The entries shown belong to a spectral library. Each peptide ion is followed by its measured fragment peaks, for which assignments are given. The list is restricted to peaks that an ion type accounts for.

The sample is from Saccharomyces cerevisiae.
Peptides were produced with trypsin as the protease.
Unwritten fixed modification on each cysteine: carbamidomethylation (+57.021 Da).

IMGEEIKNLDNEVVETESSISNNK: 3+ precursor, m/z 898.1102
2448.19	38 <y22>
2432.15	10 <b22>
2301.09	10 <b21-NH3>
2213.06	7 <b20-H2O>
2019.99	5 <y18>
1943.95	9 <b17>
1925.93	19 <b17-H2O>
1814.88	24 <b16>
1713.84	22 <b15>
1584.80	25 <b14>
1556.80	11 <a14>
1485.73	55 <b13>
1468.71	12 <b13-NH3>
1457.74	24 <a13>
1386.66	100 <b12>
1369.63	20 <b12-NH3>
1358.67	23 <a12>
1306.64	5 <y12>
1257.60	14 <b11>
1224.59	20 <y22++>
1207.58	31 <y11>
1108.52	55 <y10>
1090.50	8 <y10-H2O>
1051.00	8 <b19-NH3++>
1028.54	8 <b9>
979.47	41 <y9>
878.42	34 <y8>
749.38	50 <y7>
734.37	4 <b13-H2O++>
684.83	13 <b12-H2O++>
662.35	21 <y6>
653.83	6 <y12++>
629.31	5 <b11++>
620.31	6 <b11-H2O++>
604.30	21 <y11++>
575.32	17 <y5>
560.24	6 <b5>
462.23	18 <y4>
375.20	10 <y3>
Assignment confidence: almost certain, 99%